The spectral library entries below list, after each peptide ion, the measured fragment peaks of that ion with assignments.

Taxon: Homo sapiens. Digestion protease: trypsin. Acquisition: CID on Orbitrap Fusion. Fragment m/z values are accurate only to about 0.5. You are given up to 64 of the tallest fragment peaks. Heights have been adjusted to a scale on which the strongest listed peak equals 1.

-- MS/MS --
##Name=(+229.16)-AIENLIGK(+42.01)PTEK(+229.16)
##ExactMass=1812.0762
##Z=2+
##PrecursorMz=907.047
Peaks
376.24, 0.186 (y1)
543.31, 0.170 (b3)
657.35, 0.202 (b4)
675.55, 0.092
702.31, 0.165
703.36, 1.000 (y4)
704.29, 0.120 (y4 isotope)
716.22, 0.094
747.43, 0.110
770.47, 0.610 (b5)
776.31, 0.108
779.55, 0.092
800.36, 0.101
805.13, 0.125
844.05, 0.102
849.06, 0.098
851.99, 0.151
852.75, 0.101
853.66, 0.137
855.58, 0.141 (a6 or y5-H2O)
861.33, 0.133
863.39, 0.149
865.23, 0.105
866.09, 0.203
866.83, 0.121
867.98, 0.092
869.29, 0.113
871.24, 0.415
873.55, 0.246 (y5)
874.90, 0.673
876.76, 0.149
880.18, 0.256
882.49, 0.162
883.53, 0.674 (b6)
885.57, 0.679
886.70, 0.240
889.00, 0.511
889.98, 0.331
891.16, 0.295
892.14, 0.129
893.86, 0.190
895.24, 0.667
896.40, 0.150
897.47, 0.142
898.26, 0.332 (p-H2O(2+))
930.47, 0.658 (y6)
931.69, 0.118
940.48, 0.169 (b7)
951.63, 0.139
957.57, 0.198
963.31, 0.110
996.68, 0.119
1005.02, 0.130
1028.79, 0.117
1040.18, 0.110
1043.75, 0.274 (y7)
1083.53, 0.178
1087.68, 0.094
1110.77, 0.781 (b8)
1148.50, 0.188
1158.28, 0.094
1163.43, 0.094
1655.00, 0.120
1656.10, 0.123
Probability: 99%

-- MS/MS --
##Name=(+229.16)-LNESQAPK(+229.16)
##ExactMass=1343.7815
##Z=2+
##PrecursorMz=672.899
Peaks
230.16, 0.135
262.16, 0.103
376.24, 0.154 (y1)
462.17, 0.124
473.26, 0.423 (y2)
502.30, 0.080
537.47, 0.083
544.43, 0.105 (y3)
549.33, 0.197
555.17, 0.115
558.16, 0.066 (a3)
562.46, 0.067
586.34, 0.221 (b3)
587.52, 0.080 (b3 isotope)
591.35, 0.092
592.84, 0.230
609.88, 0.097
612.85, 0.058
624.44, 0.057
629.03, 0.100
632.95, 0.113
641.01, 0.598
642.13, 0.067
644.99, 0.084
646.20, 0.144
647.38, 0.075
648.09, 0.078
649.31, 0.090
650.83, 0.096
651.81, 0.168
653.88, 0.138
655.24, 0.402 (b4-H2O)
656.52, 0.286
657.39, 0.066
658.37, 1.000
659.20, 0.148
660.35, 0.152
661.46, 0.506
663.82, 0.556 (p-H2O(2+))
664.59, 0.287
694.27, 0.063
704.33, 0.059
719.30, 0.092
726.07, 0.098
734.86, 0.397
759.38, 0.149 (y5)
769.55, 0.103
778.52, 0.096
799.47, 0.076
801.40, 0.124 (b5)
803.88, 0.063
833.44, 0.130
860.74, 0.077
869.63, 0.145
872.42, 0.305 (b6)
900.40, 0.063
1002.77, 0.205
1028.60, 0.132
1115.60, 0.075
1186.57, 0.065
1187.57, 0.217
1188.54, 0.075
1189.54, 0.135
1190.68, 0.156
Probability: 95%

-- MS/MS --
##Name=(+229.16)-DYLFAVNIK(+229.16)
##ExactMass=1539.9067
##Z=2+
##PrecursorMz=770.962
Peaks
345.21, 0.256 (b1)
376.25, 0.629 (y1)
489.37, 0.162 (y2)
505.28, 0.156
508.23, 0.295 (b2)
509.34, 0.138
574.26, 0.152
603.25, 0.355 (y3 or b3-H2O)
604.41, 0.235
621.26, 0.380 (b3)
622.38, 0.293
646.34, 0.205
657.70, 0.267
658.58, 0.438
665.36, 0.327
666.42, 0.190
667.48, 0.171
702.27, 0.274
703.44, 0.199
717.70, 0.187
719.41, 0.146
721.25, 0.153
722.48, 0.152
723.35, 0.227
724.00, 0.228
728.77, 0.240
731.42, 0.140
732.58, 0.158
735.26, 0.369
739.29, 0.522
740.40, 0.162
741.37, 0.221
744.36, 0.251
745.27, 0.199
747.27, 0.188
748.81, 0.147
750.36, 1.000 (b4-H2O)
753.39, 0.512
754.69, 0.536
755.52, 0.781
756.79, 0.226
759.01, 0.160
759.85, 0.398
760.68, 0.135
761.42, 0.145
762.31, 0.323 (p-H2O(2+))
763.08, 0.340
815.06, 0.419
834.71, 0.227
839.21, 0.183
840.41, 0.309
865.36, 0.183
866.39, 0.198
920.58, 0.270 (y6)
921.57, 0.284
924.89, 0.155
938.40, 0.158 (b6)
939.39, 0.176
1033.58, 0.159 (y7)
1034.77, 0.148
1166.59, 0.228
1197.82, 0.149
1383.82, 0.240
1384.82, 0.142
Probability: 99%